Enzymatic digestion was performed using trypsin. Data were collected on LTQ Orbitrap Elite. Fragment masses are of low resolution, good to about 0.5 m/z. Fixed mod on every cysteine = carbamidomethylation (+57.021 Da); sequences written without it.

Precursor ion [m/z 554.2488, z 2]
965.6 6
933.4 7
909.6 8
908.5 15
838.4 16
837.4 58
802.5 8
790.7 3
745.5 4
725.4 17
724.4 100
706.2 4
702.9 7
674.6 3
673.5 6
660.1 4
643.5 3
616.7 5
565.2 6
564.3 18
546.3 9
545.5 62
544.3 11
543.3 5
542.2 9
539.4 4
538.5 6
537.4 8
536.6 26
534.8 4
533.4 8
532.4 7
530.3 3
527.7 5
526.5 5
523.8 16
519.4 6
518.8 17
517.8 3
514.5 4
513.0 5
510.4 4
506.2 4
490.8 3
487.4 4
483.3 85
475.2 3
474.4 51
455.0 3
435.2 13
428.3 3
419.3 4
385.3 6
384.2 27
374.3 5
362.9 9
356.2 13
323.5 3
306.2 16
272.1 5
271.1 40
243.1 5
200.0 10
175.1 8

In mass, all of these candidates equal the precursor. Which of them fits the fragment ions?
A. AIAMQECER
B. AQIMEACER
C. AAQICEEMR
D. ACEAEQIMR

The answer is C, AAQICEEMR.

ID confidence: 99%
Peak annotations: y1 +R = 175.1, y2 +M = 306.2, y3 +E = 435.2, y4 +E = 564.3, y5 +C = 724.4, y5++ = 362.9, y6 +I = 837.4, y6++ = 419.3, y7 +Q = 965.6, y7++ = 483.3, y8++ +A = 518.8, b3 +AAQ = 271.1, b4 +I = 384.2, b5 +C = 544.3, b6 +E = 673.5, b7 +E = 802.5, b8 +M = 933.4, y5-H2O = 706.2, y7-H2O++ = 474.4, a3 = 243.1, a4 = 356.2, prec-H2O++ = 545.5, b4 isotope = 385.3, y4 isotope = 565.2, y5 isotope = 725.4, y6 isotope = 838.4